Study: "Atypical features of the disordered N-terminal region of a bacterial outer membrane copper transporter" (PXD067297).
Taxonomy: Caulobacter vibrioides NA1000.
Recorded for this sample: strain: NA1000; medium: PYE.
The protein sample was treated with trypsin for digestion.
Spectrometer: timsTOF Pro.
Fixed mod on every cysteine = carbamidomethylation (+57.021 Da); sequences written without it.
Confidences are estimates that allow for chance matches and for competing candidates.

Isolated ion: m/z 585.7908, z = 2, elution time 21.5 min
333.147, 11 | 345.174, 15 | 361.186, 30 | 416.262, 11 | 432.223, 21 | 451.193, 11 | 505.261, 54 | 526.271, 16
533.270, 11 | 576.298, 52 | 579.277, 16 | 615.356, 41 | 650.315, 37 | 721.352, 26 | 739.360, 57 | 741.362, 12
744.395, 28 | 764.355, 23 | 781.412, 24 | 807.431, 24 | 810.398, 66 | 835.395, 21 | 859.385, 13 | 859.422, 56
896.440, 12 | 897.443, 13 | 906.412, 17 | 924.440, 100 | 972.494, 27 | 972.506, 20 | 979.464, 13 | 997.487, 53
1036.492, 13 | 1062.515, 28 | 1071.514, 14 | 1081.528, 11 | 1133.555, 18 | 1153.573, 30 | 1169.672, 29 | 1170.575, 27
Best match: VFNAYATKDAA
Probability correct: 0.99
Competing matches: none in contention
Mods: none
Mass error: -4.0 ppm
Bond coverage: 7 of 10
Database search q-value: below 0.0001
Source protein: Large ribosomal subunit protein uL10 (rplJ, B8GZW1)
Neutral mass: 1169.567 Da
Order not shown by the fragments: T7-A10
Assigned peaks:
m/z 505.26: y5
m/z 576.30: y6 +A
m/z 739.36: y7 +Y
m/z 810.40: y8 +A
m/z 924.44: y9 +N
m/z 1071.51: y10 +F
m/z 361.19: b3 +VFN
m/z 432.22: b4 +A
m/z 1081.53: b10
m/z 721.35: y7-H2O
m/z 1170.58: parent
m/z 345.17: internal TKD